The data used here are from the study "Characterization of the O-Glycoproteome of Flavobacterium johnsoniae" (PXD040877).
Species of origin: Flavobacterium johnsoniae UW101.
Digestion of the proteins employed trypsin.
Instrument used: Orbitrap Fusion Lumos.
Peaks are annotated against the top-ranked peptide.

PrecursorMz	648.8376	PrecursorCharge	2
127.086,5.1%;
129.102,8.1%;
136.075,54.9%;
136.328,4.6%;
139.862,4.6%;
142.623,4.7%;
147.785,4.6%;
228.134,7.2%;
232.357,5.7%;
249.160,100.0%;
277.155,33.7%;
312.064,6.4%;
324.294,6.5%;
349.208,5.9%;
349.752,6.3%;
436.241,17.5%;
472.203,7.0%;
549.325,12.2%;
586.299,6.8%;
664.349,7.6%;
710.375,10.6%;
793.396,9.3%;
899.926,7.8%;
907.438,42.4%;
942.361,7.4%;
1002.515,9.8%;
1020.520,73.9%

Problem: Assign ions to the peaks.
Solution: 249.160 is a2, 1020.520 is y9, 136.075 is immonium Y, 907.438 is y8, 277.155 is b2, 436.241 is y4, 549.325 is y5, 1002.515 is y9-H2O, 793.396 is y7, 129.102 is y1-H2O, 664.349 is y6, 228.134 is int LN, 472.203 is int LNED, 349.208 is y3

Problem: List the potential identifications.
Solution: YILNEDLSTTK
How sure: high

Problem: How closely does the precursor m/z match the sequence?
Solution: The theoretical value, m/z 648.8377, yields a relative error of -0.2 ppm.

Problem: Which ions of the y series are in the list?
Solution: y3, y4, y5, y6, y7, y8 and y9.